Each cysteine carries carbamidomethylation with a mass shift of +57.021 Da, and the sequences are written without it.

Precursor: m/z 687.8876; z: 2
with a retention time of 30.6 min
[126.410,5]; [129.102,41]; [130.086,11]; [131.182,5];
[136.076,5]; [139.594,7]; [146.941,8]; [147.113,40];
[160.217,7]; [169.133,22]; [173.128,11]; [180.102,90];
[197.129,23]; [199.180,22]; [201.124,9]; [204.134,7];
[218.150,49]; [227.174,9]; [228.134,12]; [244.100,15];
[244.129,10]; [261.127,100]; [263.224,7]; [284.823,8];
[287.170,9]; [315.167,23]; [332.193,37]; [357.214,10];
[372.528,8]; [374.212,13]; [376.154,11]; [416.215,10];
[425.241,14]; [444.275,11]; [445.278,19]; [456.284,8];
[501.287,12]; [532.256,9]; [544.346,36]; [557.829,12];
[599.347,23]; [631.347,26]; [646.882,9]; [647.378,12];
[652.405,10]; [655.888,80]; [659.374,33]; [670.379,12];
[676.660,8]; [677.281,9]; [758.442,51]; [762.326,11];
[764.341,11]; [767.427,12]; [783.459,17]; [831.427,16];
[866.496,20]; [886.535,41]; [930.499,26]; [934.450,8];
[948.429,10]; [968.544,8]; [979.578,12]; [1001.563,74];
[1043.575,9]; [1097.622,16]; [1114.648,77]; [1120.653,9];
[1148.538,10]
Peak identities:
147.11 y1+ +K
218.15 y2+ +A
332.19 y3+ +N
445.28 y4+ +L
544.35 y5+ +V
659.37 y6+ +D
758.44 y7+ +V
886.54 y8+ +K
1001.56 y9+ +D
501.29 y9++
1114.65 y10+ +I
557.83 y10++
631.35 y11++ +M[+15.9949]
261.13 b2+ +LM[+15.9949]
374.21 b3+ +I
831.43 b7+
416.22 b7++
930.50 b8+ +V
1043.58 b9+ +L
129.10 y1-H2O+
130.09 y1-NH3+
201.12 y2-NH3+
315.17 y3-NH3+
1097.62 y10-NH3+
599.35 y11-CH4SO++
197.13 b2-CH4SO+
425.24 b4-CH4SO+
652.41 b6-CH4SO+
767.43 b7-CH4SO+
866.50 b8-CH4SO+
979.58 b9-CH4SO+
655.89 precursor-CH4SO++
228.13 int(LN)
244.13 int(DK)
357.21 int(IDK)
376.15 int(M[+15.9949]ID)
456.28 int(IDKV)
Assignment: LM[+15.9949]IDKVDVLNAK
Reliability: high
Could also be: none close
Modified residues: oxidation on M2
Bond coverage: 11 of 11
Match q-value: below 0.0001
Protein match: Uncharacterized protein (Fjoh_3246, A5FEV3)
Species: Flavobacterium johnsoniae
Order not shown by the fragments: none

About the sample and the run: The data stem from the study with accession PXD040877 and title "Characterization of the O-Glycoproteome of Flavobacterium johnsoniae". Organism: Flavobacterium johnsoniae UW101. Sample conditions: strain: UW101; extract: SDS-PAGE gel bands, trypsin digest. The peptides result from digestion with trypsin. The experiment used Orbitrap Fusion Lumos as its mass spectrometer.